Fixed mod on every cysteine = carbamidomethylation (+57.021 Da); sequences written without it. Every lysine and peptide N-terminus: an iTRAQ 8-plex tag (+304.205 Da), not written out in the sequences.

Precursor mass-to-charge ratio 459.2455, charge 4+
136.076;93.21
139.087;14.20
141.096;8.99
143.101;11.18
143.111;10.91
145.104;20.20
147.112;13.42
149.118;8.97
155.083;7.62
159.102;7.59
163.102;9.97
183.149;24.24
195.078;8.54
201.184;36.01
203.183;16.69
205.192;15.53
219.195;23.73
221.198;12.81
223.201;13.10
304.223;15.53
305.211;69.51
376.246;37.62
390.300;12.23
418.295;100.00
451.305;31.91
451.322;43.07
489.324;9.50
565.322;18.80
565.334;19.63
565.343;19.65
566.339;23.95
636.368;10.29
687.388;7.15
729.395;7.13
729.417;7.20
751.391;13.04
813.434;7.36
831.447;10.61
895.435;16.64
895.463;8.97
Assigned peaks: 418.30 b_1, 136.08 Y immonium, 305.21 whole tag, 451.32 y_1, 566.34 y_2, 565.33 b_2, 751.39 b_4, 390.30 a_1, 831.45 b_6-CH4SO, 636.37 b_3, 895.46 b_6, 729.42 y_3
Leading candidate: IM[+15.9949]ADSGPIYDK
Estimated probability: 99%
Chemical formula: C67[13C]14H132N18[15N]2O25S | Theoretical neutral mass: 1832.9804 Da | Precursor error: -15.0 ppm | Explained intensity: 49% | Cleavages seen: 8 of 10 | Protein's organism: Felis catus | Neutral mass: 1832.953 Da | Residues whose order the peaks leave open: S5-G6, P7-I8

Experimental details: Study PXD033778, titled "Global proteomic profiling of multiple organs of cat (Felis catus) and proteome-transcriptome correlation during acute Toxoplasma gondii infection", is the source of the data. The biological source of the sample is Felis catus. Conditions of this sample: time: 7 days post-infection. Protease: trypsin. Spectra from TripleTOF 5600.